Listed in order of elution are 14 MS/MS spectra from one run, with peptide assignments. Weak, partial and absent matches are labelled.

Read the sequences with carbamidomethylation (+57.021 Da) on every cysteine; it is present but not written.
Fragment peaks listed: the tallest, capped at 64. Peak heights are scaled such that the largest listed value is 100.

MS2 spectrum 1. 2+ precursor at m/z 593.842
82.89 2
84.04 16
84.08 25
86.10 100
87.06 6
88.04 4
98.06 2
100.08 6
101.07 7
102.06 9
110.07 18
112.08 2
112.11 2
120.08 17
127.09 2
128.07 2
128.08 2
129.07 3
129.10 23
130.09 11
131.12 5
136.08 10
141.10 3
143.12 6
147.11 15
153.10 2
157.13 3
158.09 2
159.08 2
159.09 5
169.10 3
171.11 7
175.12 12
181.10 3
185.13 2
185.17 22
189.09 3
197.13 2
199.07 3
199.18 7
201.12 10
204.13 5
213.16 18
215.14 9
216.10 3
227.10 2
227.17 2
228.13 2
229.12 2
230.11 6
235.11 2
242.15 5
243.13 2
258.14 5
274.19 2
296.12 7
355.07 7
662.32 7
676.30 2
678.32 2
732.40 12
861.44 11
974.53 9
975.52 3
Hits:
* VLIEGSINSVR [leaning, 65%]
* another sequence or form [doubtful, 35%]
Ions assigned: 175.12 -> y1+ | 274.19 -> y2+ | 732.40 -> y7+ | 861.44 -> y8+ | 974.53 -> y9+ | 213.16 -> b2+ | 158.09 -> y1-NH3+ | 185.17 -> a2+ | 258.14 -> int GSI | 84.04 -> imm(E-H2O) | 86.10 -> imm(L/I) | 87.06 -> imm(N) | 102.06 -> imm(E)

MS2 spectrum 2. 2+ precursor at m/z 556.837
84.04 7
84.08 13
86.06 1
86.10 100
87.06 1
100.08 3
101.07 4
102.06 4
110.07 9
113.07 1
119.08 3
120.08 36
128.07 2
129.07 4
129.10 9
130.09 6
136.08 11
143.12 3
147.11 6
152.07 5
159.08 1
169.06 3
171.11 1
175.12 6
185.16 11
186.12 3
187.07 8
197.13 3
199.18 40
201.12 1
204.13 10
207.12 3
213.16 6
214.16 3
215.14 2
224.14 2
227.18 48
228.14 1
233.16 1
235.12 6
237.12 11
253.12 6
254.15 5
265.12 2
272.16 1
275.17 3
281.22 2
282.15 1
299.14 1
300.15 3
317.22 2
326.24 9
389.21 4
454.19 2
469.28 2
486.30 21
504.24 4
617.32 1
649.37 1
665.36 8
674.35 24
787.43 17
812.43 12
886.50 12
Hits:
* LLVLGLDNAGK [confident, 99%]
Molecular formula: C50H89N13O15; Calculated monoisotopic mass: 1111.6601 Da; Matched intensity: 62%
Ions assigned: 147.11 -> y1+ | 204.13 -> y2+ | 275.17 -> y3+ | 389.21 -> y4+ | 504.24 -> y5+ | 617.32 -> y6+ | 674.35 -> y7+ | 787.43 -> y8+ | 886.50 -> y9+ | 227.18 -> b2+ | 326.24 -> b3+ | 129.10 -> y1-H2O+ | 130.09 -> y1-NH3+ | 186.12 -> y2-H2O+ | 199.18 -> a2+ | 101.07 -> int AG-CO | 129.07 -> int AG | 143.12 -> int LG-CO | 171.11 -> int LG | 185.16 -> int LV-CO | 213.16 -> int LV | 84.08 -> imm(K-NH3) | 86.10 -> imm(L/I) | 87.06 -> imm(N)

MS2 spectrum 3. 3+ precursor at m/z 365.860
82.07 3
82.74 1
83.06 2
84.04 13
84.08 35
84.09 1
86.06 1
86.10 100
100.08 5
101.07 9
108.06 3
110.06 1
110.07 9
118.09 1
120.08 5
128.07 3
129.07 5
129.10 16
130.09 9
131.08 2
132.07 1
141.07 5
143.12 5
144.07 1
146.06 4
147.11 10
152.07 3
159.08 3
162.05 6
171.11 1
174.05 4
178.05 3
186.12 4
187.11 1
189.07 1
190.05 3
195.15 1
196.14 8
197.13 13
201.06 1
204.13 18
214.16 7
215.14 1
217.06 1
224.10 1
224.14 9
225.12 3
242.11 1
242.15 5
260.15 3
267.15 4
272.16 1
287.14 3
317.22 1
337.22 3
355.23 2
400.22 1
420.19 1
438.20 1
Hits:
* VAFTGSTEVGK [tentative, 60%]
* another sequence or form [tentative, 40%]
Ions assigned: 147.11 -> y1+ | 204.13 -> y2+ | 267.15 -> y5++ | 171.11 -> b2+ | 129.10 -> y1-H2O+ | 130.09 -> y1-NH3+ | 186.12 -> y2-H2O+ | 187.11 -> y2-NH3+ | 143.12 -> a2+ | 84.04 -> imm(E-H2O) | 84.08 -> imm(K-NH3) | 120.08 -> imm(F)

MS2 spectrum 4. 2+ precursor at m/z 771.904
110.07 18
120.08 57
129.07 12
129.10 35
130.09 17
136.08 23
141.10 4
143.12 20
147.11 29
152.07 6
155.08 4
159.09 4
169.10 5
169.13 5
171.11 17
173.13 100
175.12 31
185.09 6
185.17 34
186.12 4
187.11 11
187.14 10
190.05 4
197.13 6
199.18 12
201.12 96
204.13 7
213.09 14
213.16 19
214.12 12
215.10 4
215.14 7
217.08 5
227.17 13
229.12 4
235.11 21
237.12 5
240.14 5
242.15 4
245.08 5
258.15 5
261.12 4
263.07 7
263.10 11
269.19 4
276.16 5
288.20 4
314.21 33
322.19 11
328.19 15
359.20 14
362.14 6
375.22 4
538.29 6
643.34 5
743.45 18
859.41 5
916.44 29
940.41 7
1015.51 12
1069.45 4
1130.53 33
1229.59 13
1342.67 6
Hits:
* TVLVDVGTGYYVEK [confident, 99%]
Molecular formula: C71H111N15O23; Calculated monoisotopic mass: 1541.7977 Da; Matched intensity: 56%
Ions assigned: 147.11 -> y1+ | 276.16 -> y2+ | 375.22 -> y3+ | 538.29 -> y4+ | 859.41 -> y7+ | 916.44 -> y8+ | 1015.51 -> y9+ | 1130.53 -> y10+ | 1229.59 -> y11+ | 201.12 -> b2+ | 314.21 -> b3+ | 129.10 -> y1-H2O+ | 130.09 -> y1-NH3+ | 258.15 -> y2-H2O+ | 173.13 -> a2+ | 185.17 -> int VL-CO | 187.11 -> int VD-CO | 213.16 -> int VL | 215.10 -> int VD | 229.12 -> int VE | 328.19 -> int LVD | 136.08 -> imm(Y)

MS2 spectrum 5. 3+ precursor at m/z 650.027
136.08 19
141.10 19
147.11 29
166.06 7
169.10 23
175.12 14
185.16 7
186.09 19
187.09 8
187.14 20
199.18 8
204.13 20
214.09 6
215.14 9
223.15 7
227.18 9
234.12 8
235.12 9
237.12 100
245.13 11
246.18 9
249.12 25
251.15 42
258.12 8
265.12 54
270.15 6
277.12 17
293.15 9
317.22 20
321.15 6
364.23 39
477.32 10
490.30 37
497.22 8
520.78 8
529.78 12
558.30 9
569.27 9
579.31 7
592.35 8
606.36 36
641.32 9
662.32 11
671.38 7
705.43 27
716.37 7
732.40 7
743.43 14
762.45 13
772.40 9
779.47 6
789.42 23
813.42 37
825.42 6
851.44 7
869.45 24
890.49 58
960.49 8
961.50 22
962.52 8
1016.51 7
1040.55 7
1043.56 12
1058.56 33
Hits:
* LHIIEVGQPATGNQPFVK [confident, 99%]
Molecular formula: C89H142N24O25; Calculated monoisotopic mass: 1947.0578 Da; Matched intensity: 34%
Ions assigned: 147.11 -> y1+ | 246.18 -> y2+ | 490.30 -> y4+ | 732.40 -> y6+ | 789.42 -> y7+ | 961.50 -> y9+ | 1058.56 -> y10+ | 529.78 -> y10++ | 251.15 -> b2+ | 364.23 -> b3+ | 477.32 -> b4+ | 606.36 -> b5+ | 705.43 -> b6+ | 762.45 -> b7+ | 772.40 -> y7-NH3+ | 1040.55 -> y10-H2O+ | 520.78 -> y10-H2O++ | 223.15 -> a2+ | 270.15 -> int PAT

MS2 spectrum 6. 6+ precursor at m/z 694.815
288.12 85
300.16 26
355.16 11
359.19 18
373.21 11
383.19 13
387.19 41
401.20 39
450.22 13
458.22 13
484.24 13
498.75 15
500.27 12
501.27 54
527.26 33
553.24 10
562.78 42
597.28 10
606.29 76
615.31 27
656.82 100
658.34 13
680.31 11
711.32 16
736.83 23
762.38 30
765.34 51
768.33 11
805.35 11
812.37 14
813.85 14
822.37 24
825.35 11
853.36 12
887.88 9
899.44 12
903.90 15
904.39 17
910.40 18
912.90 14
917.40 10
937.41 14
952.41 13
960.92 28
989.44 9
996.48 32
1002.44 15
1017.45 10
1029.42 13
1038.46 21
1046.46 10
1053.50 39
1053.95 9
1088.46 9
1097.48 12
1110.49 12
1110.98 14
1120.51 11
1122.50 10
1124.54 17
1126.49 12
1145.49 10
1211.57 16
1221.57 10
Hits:
* VTGEITGLADGEHGFHVHEFGDNTNGCTSAGPHFNPEQK [fairly confident, 90%]
Molecular formula: C178H259N53O62S; Calculated monoisotopic mass: 4162.8464 Da; Matched intensity: 66%
Ions assigned: 501.27 -> y4+ | 615.31 -> y5+ | 762.38 -> y6+ | 899.44 -> y7+ | 450.22 -> y7++ | 996.48 -> y8+ | 498.75 -> y8++ | 1053.50 -> y9+ | 527.26 -> y9++ | 1124.54 -> y10+ | 562.78 -> y10++ | 1211.57 -> y11+ | 606.29 -> y11++ | 656.82 -> y12++ | 736.83 -> y13++ | 765.34 -> y14++ | 822.37 -> y15++ | 387.19 -> b4+ | 500.27 -> b5+ | 658.34 -> b7+ | 484.24 -> y4-NH3+ | 597.28 -> y11-H2O++ | 813.85 -> y15-NH3++ | 359.19 -> a4+ | 288.12 -> int TGE | 300.16 -> int GEI | 355.16 -> int PEQ | 401.20 -> int TGEI

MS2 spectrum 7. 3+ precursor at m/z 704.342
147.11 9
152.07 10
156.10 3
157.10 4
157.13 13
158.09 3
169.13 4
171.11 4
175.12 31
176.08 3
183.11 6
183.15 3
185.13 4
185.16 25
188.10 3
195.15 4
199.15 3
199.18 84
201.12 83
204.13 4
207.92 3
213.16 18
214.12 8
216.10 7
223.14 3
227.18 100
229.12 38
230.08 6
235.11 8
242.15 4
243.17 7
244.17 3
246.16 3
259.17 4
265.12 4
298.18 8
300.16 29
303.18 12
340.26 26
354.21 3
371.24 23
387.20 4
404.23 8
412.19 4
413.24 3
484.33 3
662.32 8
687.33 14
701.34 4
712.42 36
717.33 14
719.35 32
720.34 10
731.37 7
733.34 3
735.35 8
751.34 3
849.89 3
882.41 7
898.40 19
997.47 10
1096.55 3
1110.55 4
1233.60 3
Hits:
* DIAILQCHGEM[+15.9949]DPMIPVR [fairly confident, 90%]
Molecular formula: C89H147N25O28S3; Calculated monoisotopic mass: 2110.0010 Da; Matched intensity: 32%
Ions assigned: 175.12 -> y1+ | 371.24 -> y3+ | 484.33 -> y4+ | 712.42 -> y6+ | 849.89 -> y14++ | 229.12 -> b2+ | 300.16 -> b3+ | 413.24 -> b4+ | 158.09 -> y1-NH3+ | 354.21 -> y3-NH3+ | 1096.55 -> y10-CH4SO+ | 1233.60 -> y11-CH4SO+ | 201.12 -> a2+

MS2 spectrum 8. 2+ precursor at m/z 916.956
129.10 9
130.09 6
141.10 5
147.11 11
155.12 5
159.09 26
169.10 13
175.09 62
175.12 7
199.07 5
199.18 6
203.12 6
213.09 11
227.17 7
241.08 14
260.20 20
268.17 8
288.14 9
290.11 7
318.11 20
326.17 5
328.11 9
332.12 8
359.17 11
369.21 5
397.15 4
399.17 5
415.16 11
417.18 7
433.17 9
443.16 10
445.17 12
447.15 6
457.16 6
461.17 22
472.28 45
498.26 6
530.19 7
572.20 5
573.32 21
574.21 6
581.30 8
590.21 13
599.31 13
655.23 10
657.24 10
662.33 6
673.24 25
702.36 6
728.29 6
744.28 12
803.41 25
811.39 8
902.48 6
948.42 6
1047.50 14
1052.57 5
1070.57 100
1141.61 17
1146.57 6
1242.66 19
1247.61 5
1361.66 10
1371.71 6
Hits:
* VMGAINTVVENLNDSEK [fairly confident, 90%]
Molecular formula: C76H129N21O29S; Calculated monoisotopic mass: 1831.8986 Da; Matched intensity: 11%
Ions assigned: 147.11 -> y1+ | 948.42 -> y8+ | 1047.50 -> y9+ | 1146.57 -> y10+ | 1247.61 -> y11+ | 1361.66 -> y12+ | 288.14 -> b3+ | 359.17 -> b4+ | 129.10 -> y1-H2O+ | 130.09 -> y1-NH3+ | 203.12 -> a2+

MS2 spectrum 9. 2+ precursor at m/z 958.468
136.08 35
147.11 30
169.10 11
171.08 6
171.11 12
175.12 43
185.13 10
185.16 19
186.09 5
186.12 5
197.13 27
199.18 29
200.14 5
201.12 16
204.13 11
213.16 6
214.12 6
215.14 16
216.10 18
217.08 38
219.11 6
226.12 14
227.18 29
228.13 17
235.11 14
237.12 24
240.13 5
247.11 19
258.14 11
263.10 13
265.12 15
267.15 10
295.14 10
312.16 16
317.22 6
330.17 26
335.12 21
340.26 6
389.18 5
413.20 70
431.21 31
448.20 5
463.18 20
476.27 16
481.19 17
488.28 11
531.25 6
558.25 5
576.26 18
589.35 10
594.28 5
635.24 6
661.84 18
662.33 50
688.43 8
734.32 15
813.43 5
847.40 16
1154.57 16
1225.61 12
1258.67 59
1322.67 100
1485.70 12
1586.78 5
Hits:
* TDITYPAGFM[+15.9949]DVISIEK [confident, 99%]
Molecular formula: C86H134N18O29S; Calculated monoisotopic mass: 1914.9285 Da; Matched intensity: 61%
Ions assigned: 147.11 -> y1+ | 476.27 -> y4+ | 589.35 -> y5+ | 688.43 -> y6+ | 1154.57 -> y10+ | 1225.61 -> y11+ | 1322.67 -> y12+ | 661.84 -> y12++ | 1485.70 -> y13+ | 1586.78 -> y14+ | 217.08 -> b2+ | 330.17 -> b3+ | 431.21 -> b4+ | 594.28 -> b5+ | 258.14 -> y2-H2O+ | 1258.67 -> y12-CH4SO+ | 312.16 -> b3-H2O+ | 413.20 -> b4-H2O+ | 576.26 -> b5-H2O+ | 169.10 -> int PA | 185.16 -> int VI-CO | 197.13 -> int IT-H2O | 201.12 -> int IS | 213.16 -> int VI | 215.14 -> int IT | 226.12 -> int PAG | 237.12 -> int TY-CO | 247.11 -> int TY-H2O | 265.12 -> int TY | 389.18 -> int YPAG | 136.08 -> imm(Y)

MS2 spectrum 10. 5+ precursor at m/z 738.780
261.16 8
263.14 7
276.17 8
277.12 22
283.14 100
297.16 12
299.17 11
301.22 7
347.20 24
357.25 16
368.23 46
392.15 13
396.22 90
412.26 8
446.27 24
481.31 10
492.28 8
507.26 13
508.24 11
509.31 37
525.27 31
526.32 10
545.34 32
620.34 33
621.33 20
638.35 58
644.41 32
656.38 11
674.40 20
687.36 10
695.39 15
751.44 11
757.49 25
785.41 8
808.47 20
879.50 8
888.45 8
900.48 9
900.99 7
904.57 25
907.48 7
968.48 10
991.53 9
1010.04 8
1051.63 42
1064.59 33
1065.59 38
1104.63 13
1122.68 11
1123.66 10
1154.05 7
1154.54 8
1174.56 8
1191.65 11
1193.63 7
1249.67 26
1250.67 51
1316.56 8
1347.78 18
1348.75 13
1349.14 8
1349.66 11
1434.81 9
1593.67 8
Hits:
* EIPANIIFEDEQCLAFHDISPQAPTHFLVIPK [fairly confident, 90%]
Molecular formula: C170H257N41O49S; Calculated monoisotopic mass: 3688.8600 Da; Matched intensity: 47%
Ions assigned: 357.25 -> y3+ | 1051.63 -> y9+ | 526.32 -> y9++ | 1122.68 -> y10+ | 1347.78 -> y12+ | 674.40 -> y12++ | 1434.81 -> y13+ | 888.45 -> y23+++ | 525.27 -> b5+ | 638.35 -> b6+ | 751.44 -> b7+ | 507.26 -> b5-H2O+ | 508.24 -> b5-NH3+ | 620.34 -> b6-H2O+ | 283.14 -> int PAN | 297.16 -> int PQA | 299.17 -> int ANI | 392.15 -> int FED | 396.22 -> int IPAN | 412.26 -> int ANII | 509.31 -> int PANII | 656.38 -> int PANIIF | 695.39 -> int PTHFLV

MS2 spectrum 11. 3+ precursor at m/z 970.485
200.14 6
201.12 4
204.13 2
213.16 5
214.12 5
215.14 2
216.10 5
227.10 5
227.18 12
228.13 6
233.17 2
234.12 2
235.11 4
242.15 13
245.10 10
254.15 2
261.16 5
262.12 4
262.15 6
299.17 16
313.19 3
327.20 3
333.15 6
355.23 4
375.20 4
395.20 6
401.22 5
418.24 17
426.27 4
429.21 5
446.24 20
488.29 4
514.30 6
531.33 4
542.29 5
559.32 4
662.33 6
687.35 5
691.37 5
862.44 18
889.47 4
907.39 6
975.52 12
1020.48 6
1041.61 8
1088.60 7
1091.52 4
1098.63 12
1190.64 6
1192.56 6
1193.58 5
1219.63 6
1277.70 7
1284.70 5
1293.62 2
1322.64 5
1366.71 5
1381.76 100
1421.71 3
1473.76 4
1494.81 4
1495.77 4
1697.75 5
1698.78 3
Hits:
* VISTGVQIGIPM[+15.9949]PCFTTALSFYDGYR [fairly confident, 90%]
Molecular formula: C132H201N31O39S2; Calculated monoisotopic mass: 2908.4139 Da; Matched intensity: 8%
Ions assigned: 395.20 -> y3+ | 907.39 -> y7+ | 1020.48 -> y8+ | 1091.52 -> y9+ | 1192.56 -> y10+ | 1293.62 -> y11+ | 1697.75 -> y14+ | 213.16 -> b2+

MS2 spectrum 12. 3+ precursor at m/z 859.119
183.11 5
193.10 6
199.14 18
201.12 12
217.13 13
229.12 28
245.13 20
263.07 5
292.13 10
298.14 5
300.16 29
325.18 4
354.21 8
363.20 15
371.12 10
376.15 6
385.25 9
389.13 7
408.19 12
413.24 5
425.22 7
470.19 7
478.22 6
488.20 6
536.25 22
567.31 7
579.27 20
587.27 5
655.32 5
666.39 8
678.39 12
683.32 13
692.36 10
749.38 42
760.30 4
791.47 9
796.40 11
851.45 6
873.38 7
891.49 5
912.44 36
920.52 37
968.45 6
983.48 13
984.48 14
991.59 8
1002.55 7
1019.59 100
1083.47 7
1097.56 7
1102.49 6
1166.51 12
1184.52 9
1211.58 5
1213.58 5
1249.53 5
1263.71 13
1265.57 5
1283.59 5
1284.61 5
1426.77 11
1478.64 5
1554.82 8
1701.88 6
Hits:
* KGPAPLNLEVPFYQFIGDDTVVVG [fairly confident, 90%]
Molecular formula: C121H183N27O35; Calculated monoisotopic mass: 2574.3370 Da; Matched intensity: 41%
Ions assigned: 354.21 -> b4+ | 678.39 -> b7+ | 791.47 -> b8+ | 920.52 -> b9+ | 1019.59 -> b10+ | 1263.71 -> b12+ | 1426.77 -> b13+ | 1554.82 -> b14+ | 1701.88 -> b15+ | 851.45 -> b15++ | 217.13 -> b5-H2O++ | 1002.55 -> b10-NH3+ | 991.59 -> a10+ | 325.18 -> int PLN | 389.13 -> int GDDT | 408.19 -> int PFY | 536.25 -> int PFYQ | 567.31 -> int PLNLE | 683.32 -> int PFYQF | 796.40 -> int PFYQFI

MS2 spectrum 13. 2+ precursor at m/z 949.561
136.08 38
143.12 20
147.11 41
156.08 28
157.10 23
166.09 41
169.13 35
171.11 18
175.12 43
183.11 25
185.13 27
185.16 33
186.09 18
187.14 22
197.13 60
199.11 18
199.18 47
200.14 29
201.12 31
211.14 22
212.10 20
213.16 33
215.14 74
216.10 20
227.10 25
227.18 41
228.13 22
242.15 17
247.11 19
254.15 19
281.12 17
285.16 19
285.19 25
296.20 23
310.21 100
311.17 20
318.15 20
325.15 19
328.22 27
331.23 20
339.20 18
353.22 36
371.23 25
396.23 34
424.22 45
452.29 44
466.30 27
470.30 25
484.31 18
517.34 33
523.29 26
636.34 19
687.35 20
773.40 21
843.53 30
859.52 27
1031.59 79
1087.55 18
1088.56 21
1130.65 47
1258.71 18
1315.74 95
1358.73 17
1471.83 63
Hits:
* ITIVGVGQVGMAAAISVLAK [confident, 99%]
Molecular formula: C85H152N22O24S; Calculated monoisotopic mass: 1897.1071 Da; Matched intensity: 43%
Ions assigned: 147.11 -> y1+ | 331.23 -> y3+ | 517.34 -> y5+ | 843.53 -> y9+ | 1031.59 -> y11+ | 1130.65 -> y12+ | 1258.71 -> y13+ | 1315.74 -> y14+ | 1471.83 -> y16+ | 215.14 -> b2+ | 328.22 -> b3+ | 484.31 -> b5+ | 200.14 -> y2-H2O+ | 201.12 -> y2-NH3+ | 197.13 -> b2-H2O+ | 310.21 -> b3-H2O+ | 466.30 -> b5-H2O+ | 187.14 -> a2+ | 285.16 -> int VGQ | 371.23 -> int TIVG

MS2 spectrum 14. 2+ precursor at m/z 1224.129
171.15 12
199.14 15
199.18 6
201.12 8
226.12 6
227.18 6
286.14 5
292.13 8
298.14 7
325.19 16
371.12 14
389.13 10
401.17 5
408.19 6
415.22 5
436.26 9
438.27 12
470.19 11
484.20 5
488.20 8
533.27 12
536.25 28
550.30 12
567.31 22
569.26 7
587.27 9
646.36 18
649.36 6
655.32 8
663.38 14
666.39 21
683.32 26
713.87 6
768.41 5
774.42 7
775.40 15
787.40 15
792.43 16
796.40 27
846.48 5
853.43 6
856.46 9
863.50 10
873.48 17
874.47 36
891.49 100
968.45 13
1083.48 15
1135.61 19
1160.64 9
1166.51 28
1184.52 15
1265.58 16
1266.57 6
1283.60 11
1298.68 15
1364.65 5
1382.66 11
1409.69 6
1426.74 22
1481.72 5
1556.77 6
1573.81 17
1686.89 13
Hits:
* GPAPLNLEVPFYQFIGDDTVVVG [confident, 99%]
Molecular formula: C115H171N25O34; Calculated monoisotopic mass: 2446.2420 Da; Matched intensity: 63%
Ions assigned: 1556.77 -> y14+ | 226.12 -> b3+ | 550.30 -> b6+ | 663.38 -> b7+ | 792.43 -> b8+ | 891.49 -> b9+ | 1135.61 -> b11+ | 1298.68 -> b12+ | 1426.74 -> b13+ | 1573.81 -> b14+ | 1686.89 -> b15+ | 533.27 -> b6-NH3+ | 646.36 -> b7-NH3+ | 774.42 -> b8-H2O+ | 775.40 -> b8-NH3+ | 873.48 -> b9-H2O+ | 863.50 -> a9+ | 171.15 -> int VV-CO | 199.14 -> int VV | 201.12 -> int TV | 286.14 -> int IGD | 292.13 -> int YQ | 325.19 -> int PLN | 389.13 -> int GDDT | 401.17 -> int IGDD | 408.19 -> int PFY | 415.22 -> int DTVV | 438.27 -> int PLNL | 536.25 -> int PFYQ | 567.31 -> int PLNLE | 666.39 -> int PLNLEV | 683.32 -> int PFYQF | 796.40 -> int PFYQFI

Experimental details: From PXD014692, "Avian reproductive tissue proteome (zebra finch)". The biological source of the sample is Taeniopygia guttata. The study characterises the germline-restricted chromosome (GRC) of the zebra finch and tests whether GRC-linked gene paralogs are translated. Testes from seven males and ovaries from two females were analysed by gel-fractionated shotgun proteomics, searching for peptides specific to GRC-linked versus autosomal paralogs. Conditions of this sample: run type: fraction series; extract: RIPA buffer protein extract, SDS-PAGE in-gel tryptic digest. Digestion of the proteins employed trypsin. Tandem mass spectra were obtained on Q Exactive by means of HCD fragmentation.